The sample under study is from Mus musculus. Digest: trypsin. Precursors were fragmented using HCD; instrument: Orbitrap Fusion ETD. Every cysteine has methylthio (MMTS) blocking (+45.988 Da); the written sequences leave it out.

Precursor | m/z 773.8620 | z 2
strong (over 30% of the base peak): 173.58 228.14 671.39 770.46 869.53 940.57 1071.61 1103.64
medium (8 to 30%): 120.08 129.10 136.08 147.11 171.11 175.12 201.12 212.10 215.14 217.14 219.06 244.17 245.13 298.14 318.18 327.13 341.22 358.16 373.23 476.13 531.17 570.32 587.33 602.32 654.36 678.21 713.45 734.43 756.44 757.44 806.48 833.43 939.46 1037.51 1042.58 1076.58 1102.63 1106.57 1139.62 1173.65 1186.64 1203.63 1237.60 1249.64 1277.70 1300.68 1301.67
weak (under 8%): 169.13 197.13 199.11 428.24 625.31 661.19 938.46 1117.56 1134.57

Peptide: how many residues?
14 residues.

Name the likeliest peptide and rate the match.
CPNDMAVVPITANR (prob. 99%)

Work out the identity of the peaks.
m/z 175.12: y1
m/z 219.06: a2
m/z 327.13: int PND
m/z 476.13: b4
m/z 654.36: y6-NH3
m/z 661.19: b6-NH3
m/z 671.39: y6
m/z 678.21: b6
m/z 770.46: y7
m/z 869.53: y8
m/z 940.57: y9
m/z 1071.61: y10
m/z 1186.64: y11
m/z 1300.68: y12